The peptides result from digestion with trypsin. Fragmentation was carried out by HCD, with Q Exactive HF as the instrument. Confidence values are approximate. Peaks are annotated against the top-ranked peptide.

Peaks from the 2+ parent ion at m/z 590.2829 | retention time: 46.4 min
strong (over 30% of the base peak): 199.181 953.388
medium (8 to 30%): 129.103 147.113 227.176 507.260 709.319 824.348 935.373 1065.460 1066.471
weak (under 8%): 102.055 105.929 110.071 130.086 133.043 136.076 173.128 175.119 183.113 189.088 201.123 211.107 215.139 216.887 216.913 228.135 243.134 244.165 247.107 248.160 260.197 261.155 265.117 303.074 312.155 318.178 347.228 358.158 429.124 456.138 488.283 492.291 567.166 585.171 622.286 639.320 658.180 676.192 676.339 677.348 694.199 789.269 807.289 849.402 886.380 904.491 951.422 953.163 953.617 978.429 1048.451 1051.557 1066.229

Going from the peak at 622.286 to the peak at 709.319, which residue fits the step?
That is a gap of 87.033, so it matches serine (S) (residue mass 87.032).

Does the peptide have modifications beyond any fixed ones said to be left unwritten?
Yep: carbamidomethylation on C7.

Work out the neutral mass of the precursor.
1178.551 Da, which is the difference m/z − 1.00728 multiplied by 2.

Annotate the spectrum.
mz,ion
147.113,y1 +K
260.197,y2 +I
347.228,y3 +S
507.260,y4 +C(+57.02)
622.286,y5 +D
709.319,y6 +S
824.348,y7 +D
953.388,y8 +E
1066.471,y9 +I
227.176,b2 +II
129.103,y1-H2O
130.086,y1-NH3
935.373,y8-H2O
199.181,a2
173.128,internal-SI-CO
183.113,internal-SI-H2O
201.123,internal-SI
215.139,internal-IE-CO
243.134,internal-IE
358.158,internal-IED
102.055,immonium E
133.043,immonium C(cam)

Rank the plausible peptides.
- IIEDSDC(+57.02)SIK (99%)

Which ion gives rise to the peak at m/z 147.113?
The ion observed at m/z 147.113 is y1. It represents the last residue (K), charge 1+.

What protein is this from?
A-kinase anchor protein 5 (AKAP5, P24588), residues 144 to 153.

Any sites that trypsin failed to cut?
The peptide contains none.

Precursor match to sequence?
That is an error of +2.0 ppm, since the calculated m/z is 590.2817.